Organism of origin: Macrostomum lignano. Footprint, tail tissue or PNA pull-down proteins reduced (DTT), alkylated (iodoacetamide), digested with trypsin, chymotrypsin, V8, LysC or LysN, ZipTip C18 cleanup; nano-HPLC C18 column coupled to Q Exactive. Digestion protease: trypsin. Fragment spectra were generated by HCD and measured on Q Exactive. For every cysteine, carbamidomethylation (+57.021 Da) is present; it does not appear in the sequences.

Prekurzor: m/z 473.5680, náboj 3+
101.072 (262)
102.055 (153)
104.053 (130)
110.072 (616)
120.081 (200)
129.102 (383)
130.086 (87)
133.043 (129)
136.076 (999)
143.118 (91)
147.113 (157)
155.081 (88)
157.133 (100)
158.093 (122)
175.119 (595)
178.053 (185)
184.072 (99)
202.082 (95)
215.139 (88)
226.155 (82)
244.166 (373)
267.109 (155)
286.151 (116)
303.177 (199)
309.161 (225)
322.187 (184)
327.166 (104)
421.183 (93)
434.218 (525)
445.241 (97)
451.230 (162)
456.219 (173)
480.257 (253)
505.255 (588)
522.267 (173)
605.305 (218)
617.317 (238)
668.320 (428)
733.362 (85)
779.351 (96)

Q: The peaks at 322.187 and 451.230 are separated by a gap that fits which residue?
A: For a gap of 129.043, the match is glutamate (E), with residue mass 129.043.

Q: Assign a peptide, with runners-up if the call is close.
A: ALHEATQYAMQR
P(correct): 99%
Other candidates: none

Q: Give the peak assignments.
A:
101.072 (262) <imm(Q)>
102.055 (153) <imm(E)>
104.053 (130) <imm(M)>
110.072 (616) <imm(H)>
120.081 (200) <?>
129.102 (383) <?>
130.086 (87) <?>
133.043 (129) <?>
136.076 (999) <imm(Y)>
143.118 (91) <?>
147.113 (157) <?>
155.081 (88) <?>
157.133 (100) <a2>
158.093 (122) <y1-NH3>
175.119 (595) <y1>
178.053 (185) <?>
184.072 (99) <?>
202.082 (95) <?>
215.139 (88) <?>
226.155 (82) <?>
244.166 (373) <?>
267.109 (155) <HE internal>
286.151 (116) <y2-NH3>
303.177 (199) <y2>
309.161 (225) <?>
322.187 (184) <b3>
327.166 (104) <?>
421.183 (93) <?>
434.218 (525) <y3>
445.241 (97) <?>
451.230 (162) <b4>
456.219 (173) <?>
480.257 (253) <?>
505.255 (588) <y4>
522.267 (173) <b5>
605.305 (218) <b6-H2O>
617.317 (238) <?>
668.320 (428) <y5>
733.362 (85) <b7-H2O>
779.351 (96) <y6-NH3>

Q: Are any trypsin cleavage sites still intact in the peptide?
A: It has none.